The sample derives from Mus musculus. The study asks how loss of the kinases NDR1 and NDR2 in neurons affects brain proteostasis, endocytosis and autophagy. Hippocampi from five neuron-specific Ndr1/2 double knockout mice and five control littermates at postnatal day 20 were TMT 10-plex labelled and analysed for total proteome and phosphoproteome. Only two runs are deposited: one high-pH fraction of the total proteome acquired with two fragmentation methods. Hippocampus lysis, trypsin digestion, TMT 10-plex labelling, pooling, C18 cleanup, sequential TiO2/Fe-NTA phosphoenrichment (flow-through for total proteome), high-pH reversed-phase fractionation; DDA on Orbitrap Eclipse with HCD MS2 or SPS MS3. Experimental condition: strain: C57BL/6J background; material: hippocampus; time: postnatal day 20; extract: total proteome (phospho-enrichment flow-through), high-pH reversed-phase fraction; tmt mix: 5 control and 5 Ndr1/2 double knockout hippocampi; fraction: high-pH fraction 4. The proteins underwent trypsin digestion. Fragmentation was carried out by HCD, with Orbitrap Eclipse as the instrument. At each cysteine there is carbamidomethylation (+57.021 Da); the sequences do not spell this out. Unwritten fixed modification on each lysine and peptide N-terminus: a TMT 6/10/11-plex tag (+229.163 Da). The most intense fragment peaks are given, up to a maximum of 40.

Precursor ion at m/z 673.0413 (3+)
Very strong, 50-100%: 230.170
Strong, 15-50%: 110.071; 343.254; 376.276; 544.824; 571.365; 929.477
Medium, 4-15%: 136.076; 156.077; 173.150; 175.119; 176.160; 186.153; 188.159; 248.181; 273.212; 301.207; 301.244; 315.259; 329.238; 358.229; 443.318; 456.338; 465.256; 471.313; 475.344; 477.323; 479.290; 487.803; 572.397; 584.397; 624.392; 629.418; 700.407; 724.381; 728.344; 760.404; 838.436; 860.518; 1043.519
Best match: ILDENDNPPRFTK
Certainty: firm
Alternative assignments: nothing close
Mods: only the fixed ones | Elemental formula: C84[13C]8H147N21[15N]2O27 | Precursor error: -1.2 ppm | Share of listed intensity explained: 65% | Cleavages seen: 9 of 12 | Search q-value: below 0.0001 | Source protein: Protocadherin 17 (Pcdh17, Q5HZI5) | Residues: 460-472 | Protein's organism: Mus musculus
Peak annotations: y1 376.276 | y2 477.323 | y3 624.392 | y6²⁺ 487.803 | y7²⁺ 544.824 | b1 343.254 | b2 456.338 | b3 571.365 | b4 700.407 | b6 929.477 | b7 1043.519 | y5-NH3 860.518 | y6-NH3²⁺ 479.290 | a1 315.259 | int(NPPR) 465.256 | cleaved tag 230.170